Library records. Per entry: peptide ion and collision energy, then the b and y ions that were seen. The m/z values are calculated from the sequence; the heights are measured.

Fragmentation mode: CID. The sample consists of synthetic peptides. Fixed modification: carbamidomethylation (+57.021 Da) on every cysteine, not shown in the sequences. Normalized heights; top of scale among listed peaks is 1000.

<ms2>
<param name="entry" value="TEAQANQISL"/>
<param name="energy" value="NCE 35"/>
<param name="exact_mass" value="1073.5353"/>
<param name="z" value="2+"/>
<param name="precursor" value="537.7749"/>
<mz_values>219.134 231.098 302.135 332.218 430.193 460.277 501.230 574.320 615.273 645.357 743.332 773.415 844.452 856.416 943.448</mz_values>
<intensity_values>739 130 130 217 304 696 609 391 478 261 348 174 87 1000 435</intensity_values>
<ann>"y2" "b2" "b3" "y3" "b4" "y4" "b5" "y5" "b6" "y6" "b7" "y7" "y8" "b8" "b9"</ann>
</ms2>

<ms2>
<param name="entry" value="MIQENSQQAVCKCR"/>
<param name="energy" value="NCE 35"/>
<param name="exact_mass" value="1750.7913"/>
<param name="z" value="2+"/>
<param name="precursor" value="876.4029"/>
<mz_values>335.150 373.190 463.245 502.233 568.769 616.276 623.275 625.790 690.311 703.308 722.344 754.341 793.381 810.883 831.367 921.439 959.425 1030.462 1049.498 1129.531 1136.530 1250.573 1289.561 1379.615 1417.656 1507.674 1577.687</mz_values>
<intensity_values>170 80 160 60 20 50 1000 190 170 70 410 510 540 190 130 380 50 90 230 110 340 340 30 210 10 50 40</intensity_values>
<ann>"y2" "b3" "y3" "b4" "y9(2+)" "b5" "y4" "y10(2+)" "y11(2+)" "b6" "y5" "y12(2+)" "y6" "y13(2+)" "b7" "y7" "b8" "b9" "y8" "b10" "y9" "y10" "b11" "y11" "b12" "y12" "b13"</ann>
</ms2>

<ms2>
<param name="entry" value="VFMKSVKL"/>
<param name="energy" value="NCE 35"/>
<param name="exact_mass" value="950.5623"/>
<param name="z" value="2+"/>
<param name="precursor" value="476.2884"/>
<mz_values>247.144 260.197 353.220 359.265 378.185 410.741 426.754 446.297 506.280 574.392 593.312 692.380 705.433 820.475 852.501</mz_values>
<intensity_values>480 140 130 50 40 320 610 220 40 840 70 230 1000 110 120</intensity_values>
<ann>"b2" "y2" "y6(2+)" "y3" "b3" "b7(2+)" "y7(2+)" "y4" "b4" "y5" "b5" "b6" "y6" "b7" "y7"</ann>
</ms2>

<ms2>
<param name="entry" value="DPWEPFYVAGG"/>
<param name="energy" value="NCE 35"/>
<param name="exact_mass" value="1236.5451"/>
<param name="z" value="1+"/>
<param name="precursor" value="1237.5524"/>
<mz_values>528.209 710.351 772.330 839.393 935.393 1025.473 1034.462 1105.499 1122.526 1162.520</mz_values>
<intensity_values>20 350 50 60 290 70 1000 720 30 270</intensity_values>
<ann>"b4" "y7" "b6" "y8" "b7" "y9" "b8" "b9" "y10" "b10"</ann>
</ms2>